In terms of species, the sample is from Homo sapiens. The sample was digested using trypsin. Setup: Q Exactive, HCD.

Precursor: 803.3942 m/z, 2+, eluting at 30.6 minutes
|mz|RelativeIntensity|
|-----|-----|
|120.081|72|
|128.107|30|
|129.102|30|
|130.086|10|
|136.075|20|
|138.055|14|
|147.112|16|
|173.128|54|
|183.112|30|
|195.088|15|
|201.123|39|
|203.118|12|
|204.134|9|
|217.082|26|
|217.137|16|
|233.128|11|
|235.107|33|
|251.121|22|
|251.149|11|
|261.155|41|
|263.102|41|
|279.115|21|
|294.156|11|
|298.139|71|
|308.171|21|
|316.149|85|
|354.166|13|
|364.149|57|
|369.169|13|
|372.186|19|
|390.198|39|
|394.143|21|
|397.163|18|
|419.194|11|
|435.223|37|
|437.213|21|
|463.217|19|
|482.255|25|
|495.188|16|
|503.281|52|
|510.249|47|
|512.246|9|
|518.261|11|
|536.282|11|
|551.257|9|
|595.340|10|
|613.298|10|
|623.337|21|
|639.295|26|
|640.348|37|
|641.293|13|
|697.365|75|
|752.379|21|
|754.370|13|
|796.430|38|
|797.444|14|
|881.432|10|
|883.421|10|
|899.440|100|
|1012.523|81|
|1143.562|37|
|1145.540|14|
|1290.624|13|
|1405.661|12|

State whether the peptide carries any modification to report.
No, nothing to report.

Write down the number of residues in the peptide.
15 residues.

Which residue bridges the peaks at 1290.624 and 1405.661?
The peaks are 115.037 apart, matching aspartate (D) with residue mass 115.027.

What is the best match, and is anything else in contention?
1) VTDFMLCVGHLEGGK (prob. 0.99)

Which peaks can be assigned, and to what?
y9 899.44; b3 316.15; y10 1012.52; y7 697.37; imm(F) 120.08; b3-H2O 298.14; int TDF 364.15; a2 173.13; y5 503.28; int DF 263.10; y3 261.16; b2 201.12; y4 390.20; y8 796.43; a4 435.22; y11 1143.56; int DF-CO 235.11; y1-H2O 129.10; b2-H2O 183.11; int TD 217.08; int FM-CO 251.12; int GHLE 437.21; int GHL 308.17; int FM 279.12; int DFM 394.14; y4-H2O 372.19; b4 463.22; int CVGH 397.16; y1 147.11; int TDFM 495.19; int GH 195.09; y12 1290.62; y13 1405.66; int HL 251.15; int VGH 294.16; y9-H2O 881.43; y1-NH3 130.09; y2 204.13